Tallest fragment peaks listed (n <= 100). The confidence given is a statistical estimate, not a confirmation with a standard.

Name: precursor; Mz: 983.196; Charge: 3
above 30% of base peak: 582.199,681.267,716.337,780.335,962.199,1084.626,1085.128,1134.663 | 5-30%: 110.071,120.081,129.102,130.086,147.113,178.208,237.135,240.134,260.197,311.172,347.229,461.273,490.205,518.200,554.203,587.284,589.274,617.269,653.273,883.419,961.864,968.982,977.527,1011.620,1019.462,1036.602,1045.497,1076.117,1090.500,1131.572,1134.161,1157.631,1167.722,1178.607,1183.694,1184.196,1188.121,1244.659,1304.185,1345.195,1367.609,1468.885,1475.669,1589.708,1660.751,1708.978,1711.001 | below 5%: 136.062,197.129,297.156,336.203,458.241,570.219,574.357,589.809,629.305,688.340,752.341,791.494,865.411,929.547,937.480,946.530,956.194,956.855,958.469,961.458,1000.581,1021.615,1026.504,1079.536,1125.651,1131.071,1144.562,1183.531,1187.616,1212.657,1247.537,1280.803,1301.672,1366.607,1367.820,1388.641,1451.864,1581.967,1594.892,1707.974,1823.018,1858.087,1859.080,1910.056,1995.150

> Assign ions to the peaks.
147.11 (y1+), 260.20 (y2+), 347.23 (y3+), 461.27 (y4+), 574.36 (y5+), 1011.62 (y9+), 1167.72 (y10+), 1280.80 (y11+), 1468.89 (y13+), 1581.97 (y14+), 791.49 (y14++), 1711.00 (y15+), 1858.09 (y16+), 929.55 (y16++), 1000.58 (y18++), 1084.63 (y20++), 1134.16 (y21++), 1183.69 (y22++), 582.20 (b5+), 681.27 (b6+), 780.34 (b7+), 1019.46 (b10+), 1090.50 (b11+), 1366.61 (b13+), 968.98 (b18++), 1131.07 (b21++), 1187.62 (b22++), 129.10 (y1-H2O+), 130.09 (y1-NH3+), 1451.86 (y13-NH3+), 1076.12 (y20-NH3++), 1125.65 (y21-NH3++), 518.20 (b5-CH4SO+), 617.27 (b6-CH4SO+), 716.34 (b7-CH4SO+), 1026.50 (b11-CH4SO+), 1178.61 (b22-H2O++), 554.20 (a5+), 653.27 (a6+), 752.34 (a7+), 961.86 (p-CH4SO+++), 977.53 (p-NH3+++), 240.13 (int PAA), 311.17 (int PAAA), 336.20 (int HVV), 458.24 (int PAAAF), 587.28 (int PAAAFE), 110.07 (Imm-H), 120.08 (Imm-F), 962.20 (p-CH4SO+++ iso1), 1085.13 (y20++ iso1), 1131.57 (b21++ iso1), 1134.66 (y21++ iso1), 1184.20 (y22++ iso1), 1188.12 (b22++ iso1), 1367.61 (b13+ iso1), 1859.08 (y16+ iso1)

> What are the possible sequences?
* [-17.0265]-QM[+15.9949]GEHVVPAAAFEITSIRPNLLLNSIK [99%]

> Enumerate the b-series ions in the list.
b5, b6, b7, b10, b11, b13, b18, b21 and b22.